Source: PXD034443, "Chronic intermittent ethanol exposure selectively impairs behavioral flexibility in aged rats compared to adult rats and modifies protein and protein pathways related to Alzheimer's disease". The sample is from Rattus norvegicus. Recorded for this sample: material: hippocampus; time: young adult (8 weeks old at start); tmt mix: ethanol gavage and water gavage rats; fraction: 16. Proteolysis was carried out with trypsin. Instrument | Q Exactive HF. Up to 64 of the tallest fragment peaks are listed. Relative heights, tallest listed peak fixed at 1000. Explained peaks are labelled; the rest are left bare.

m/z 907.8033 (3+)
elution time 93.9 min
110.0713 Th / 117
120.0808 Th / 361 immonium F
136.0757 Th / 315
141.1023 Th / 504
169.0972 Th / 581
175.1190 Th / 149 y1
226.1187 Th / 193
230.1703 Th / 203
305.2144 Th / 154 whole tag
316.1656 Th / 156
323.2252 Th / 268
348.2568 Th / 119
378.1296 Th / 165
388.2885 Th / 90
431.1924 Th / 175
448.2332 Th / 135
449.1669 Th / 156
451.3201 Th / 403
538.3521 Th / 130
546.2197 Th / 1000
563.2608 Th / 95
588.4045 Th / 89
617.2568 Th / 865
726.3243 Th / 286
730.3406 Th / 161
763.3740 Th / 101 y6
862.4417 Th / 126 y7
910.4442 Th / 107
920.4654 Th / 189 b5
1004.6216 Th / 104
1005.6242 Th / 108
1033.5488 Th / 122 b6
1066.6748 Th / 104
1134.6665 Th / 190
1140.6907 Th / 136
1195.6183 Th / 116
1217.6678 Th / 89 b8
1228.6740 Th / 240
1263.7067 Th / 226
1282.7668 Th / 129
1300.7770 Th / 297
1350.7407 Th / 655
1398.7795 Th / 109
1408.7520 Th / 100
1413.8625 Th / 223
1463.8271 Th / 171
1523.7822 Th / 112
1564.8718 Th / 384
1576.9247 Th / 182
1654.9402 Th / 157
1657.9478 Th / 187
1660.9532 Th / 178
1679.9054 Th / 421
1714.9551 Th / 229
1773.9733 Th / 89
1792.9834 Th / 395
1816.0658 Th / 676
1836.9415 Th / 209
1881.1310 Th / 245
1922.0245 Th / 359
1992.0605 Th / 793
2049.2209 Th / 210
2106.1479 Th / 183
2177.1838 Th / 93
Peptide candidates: {"DK[TMTpro]DQEIIAVDEWIVFQSPER": "75%"}